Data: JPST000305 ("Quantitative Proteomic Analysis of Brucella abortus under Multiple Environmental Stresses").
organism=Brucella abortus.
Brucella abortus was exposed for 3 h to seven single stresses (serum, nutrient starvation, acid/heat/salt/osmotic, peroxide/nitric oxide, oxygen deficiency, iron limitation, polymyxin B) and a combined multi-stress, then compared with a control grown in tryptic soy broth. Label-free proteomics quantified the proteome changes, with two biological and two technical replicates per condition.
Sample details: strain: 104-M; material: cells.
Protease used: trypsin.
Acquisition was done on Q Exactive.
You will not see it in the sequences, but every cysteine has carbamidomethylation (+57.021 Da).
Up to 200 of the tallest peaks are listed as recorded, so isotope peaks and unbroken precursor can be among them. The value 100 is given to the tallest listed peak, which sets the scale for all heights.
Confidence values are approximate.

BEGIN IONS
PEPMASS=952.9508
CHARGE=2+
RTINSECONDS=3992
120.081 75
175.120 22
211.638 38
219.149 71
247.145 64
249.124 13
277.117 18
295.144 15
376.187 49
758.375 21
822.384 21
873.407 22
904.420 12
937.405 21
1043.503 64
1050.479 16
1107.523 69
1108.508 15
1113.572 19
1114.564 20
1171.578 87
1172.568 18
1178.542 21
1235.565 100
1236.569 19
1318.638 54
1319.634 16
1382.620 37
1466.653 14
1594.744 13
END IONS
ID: FVEFFGAGLDNM[Oxidation]SLADR (prob. 0.99)
Theoretical neutral mass: 1903.8774 Da
Precursor mass error: +5.0 ppm
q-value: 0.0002
Source protein: Aconitate hydratase (acnA, Q57FS8)
Protein positions: 286-302
Observed mass: 1903.887 Da
What each peak is: imm F = 120.081, y1 = 175.120, a2 = 219.149, b2 = 247.145, internal EF-CO = 249.124, internal EF = 277.117, internal FF = 295.144, b3 = 376.187, y7-CH4SO = 758.375, y7 = 822.384, y8-CH4SO = 873.407, y8 = 937.405, y9 = 1050.479, y10 = 1107.523, y12-CH4SO = 1171.578, y11 = 1178.542, y12 = 1235.565, y12 isotope = 1236.569, y13-CH4SO = 1318.638, y13-CH4SO isotope = 1319.634, y13 = 1382.620, y15-CH4SO = 1594.744